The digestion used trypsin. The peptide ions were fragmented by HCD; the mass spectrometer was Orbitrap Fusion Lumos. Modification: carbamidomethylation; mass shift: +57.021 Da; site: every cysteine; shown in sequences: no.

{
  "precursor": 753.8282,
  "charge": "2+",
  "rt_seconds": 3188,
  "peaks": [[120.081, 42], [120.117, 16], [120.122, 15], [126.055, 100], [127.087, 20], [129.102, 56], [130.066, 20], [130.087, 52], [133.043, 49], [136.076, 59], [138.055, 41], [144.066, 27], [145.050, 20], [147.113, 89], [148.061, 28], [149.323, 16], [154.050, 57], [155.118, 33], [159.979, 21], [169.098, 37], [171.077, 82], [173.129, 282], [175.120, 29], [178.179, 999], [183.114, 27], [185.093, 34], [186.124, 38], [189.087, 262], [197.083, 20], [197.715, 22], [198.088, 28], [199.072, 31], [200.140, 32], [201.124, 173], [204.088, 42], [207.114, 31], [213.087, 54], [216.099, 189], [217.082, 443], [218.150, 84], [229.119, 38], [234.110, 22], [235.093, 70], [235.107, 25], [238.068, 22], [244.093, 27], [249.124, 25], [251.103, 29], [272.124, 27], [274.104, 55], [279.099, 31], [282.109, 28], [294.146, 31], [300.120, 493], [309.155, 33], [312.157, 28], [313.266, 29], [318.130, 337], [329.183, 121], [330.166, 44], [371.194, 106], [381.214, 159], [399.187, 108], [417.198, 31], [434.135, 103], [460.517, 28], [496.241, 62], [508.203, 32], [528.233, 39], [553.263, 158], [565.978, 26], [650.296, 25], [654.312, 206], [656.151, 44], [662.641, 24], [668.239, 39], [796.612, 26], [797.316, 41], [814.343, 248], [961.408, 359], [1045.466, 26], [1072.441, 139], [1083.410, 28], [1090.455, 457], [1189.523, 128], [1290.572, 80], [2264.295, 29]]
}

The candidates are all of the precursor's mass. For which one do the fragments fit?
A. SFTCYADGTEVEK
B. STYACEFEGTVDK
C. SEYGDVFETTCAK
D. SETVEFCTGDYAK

SETVEFCTGDYAK, listed as D.

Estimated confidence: 0.99
Ion assignments:
| m/z | ion |
|---|---|
| 120.08 | Imm-F |
| 129.10 | y1-H2O |
| 130.09 | y1-NH3 |
| 133.04 | Imm-C(cam) |
| 136.08 | Imm-Y |
| 147.11 | y1 |
| 189.09 | a2 |
| 199.07 | b2-H2O |
| 200.14 | y2-H2O |
| 201.12 | y2-NH3 |
| 207.11 | internal-YA-CO |
| 217.08 | b2 |
| 218.15 | y2 |
| 229.12 | internal-VE |
| 235.11 | internal-YA |
| 251.10 | internal-DY-CO |
| 274.10 | internal-TGD |
| 279.10 | internal-DY |
| 300.12 | b3-H2O |
| 312.16 | internal-ETV-H2O |
| 318.13 | b3 |
| 330.17 | internal-ETV |
| 381.21 | y3 |
| 399.19 | b4-H2O |
| 417.20 | b4 |
| 434.14 | internal-CTGD |
| 496.24 | y4 |
| 528.23 | b5-H2O |
| 553.26 | y5 |
| 654.31 | y6 |
| 797.32 | y7-NH3 |
| 814.34 | y7 |
| 961.41 | y8 |
| 1072.44 | y9-H2O |
| 1090.46 | y9 |
| 1189.52 | y10 |
| 1290.57 | y11 |